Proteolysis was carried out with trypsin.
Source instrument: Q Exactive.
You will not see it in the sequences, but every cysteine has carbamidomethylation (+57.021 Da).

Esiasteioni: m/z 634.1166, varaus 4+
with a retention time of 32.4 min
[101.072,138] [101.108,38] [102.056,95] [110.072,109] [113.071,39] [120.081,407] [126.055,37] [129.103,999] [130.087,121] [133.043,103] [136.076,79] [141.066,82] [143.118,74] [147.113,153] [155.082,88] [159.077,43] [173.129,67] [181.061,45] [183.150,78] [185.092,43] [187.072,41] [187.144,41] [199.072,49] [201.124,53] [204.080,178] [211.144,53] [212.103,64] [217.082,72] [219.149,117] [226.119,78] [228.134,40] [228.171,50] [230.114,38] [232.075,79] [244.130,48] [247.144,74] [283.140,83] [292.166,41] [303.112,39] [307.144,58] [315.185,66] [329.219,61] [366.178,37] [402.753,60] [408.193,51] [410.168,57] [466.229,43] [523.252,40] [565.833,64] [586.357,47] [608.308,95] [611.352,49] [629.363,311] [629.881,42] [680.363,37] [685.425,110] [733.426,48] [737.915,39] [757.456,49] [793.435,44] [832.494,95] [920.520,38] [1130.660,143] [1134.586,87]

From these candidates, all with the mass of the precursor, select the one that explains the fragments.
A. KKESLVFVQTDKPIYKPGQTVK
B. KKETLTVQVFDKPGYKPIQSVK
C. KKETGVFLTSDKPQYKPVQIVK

Answer A: KKESLVFVQTDKPIYKPGQTVK.

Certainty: 99%
Explained peaks: y_1+ 147.113, y_6+ 629.363, y_6++ 315.185, y_7+ 757.456, y_8+ 920.520, y_10+ 1130.660, y_10++ 565.833, y_11++ 629.881, y_13++ 737.915, b_2++ 129.103, b_5+ 586.357, b_6+ 685.425, b_7+ 832.494, y_1-NH3+ 130.087, y_2-H2O+ 228.171, y_3-H2O+ 329.219, y_6-H2O+ 611.352, y_14-NH3++ 793.435, b_4-H2O++ 228.134, a_1+ 101.108, internal-PG 155.082, internal-SL-CO 173.129, internal-PI-CO 183.150, internal-ES-H2O 199.072, internal-SL 201.124, internal-PI 211.144, internal-QT-H2O 212.103, internal-ES 217.082, internal-VF-CO 219.149, internal-QT 230.114, internal-DK 244.130, internal-VF 247.144, internal-PGQ 283.140, internal-YK 292.166, imm Q 101.072, imm E 102.056, imm F 120.081, imm Y 136.076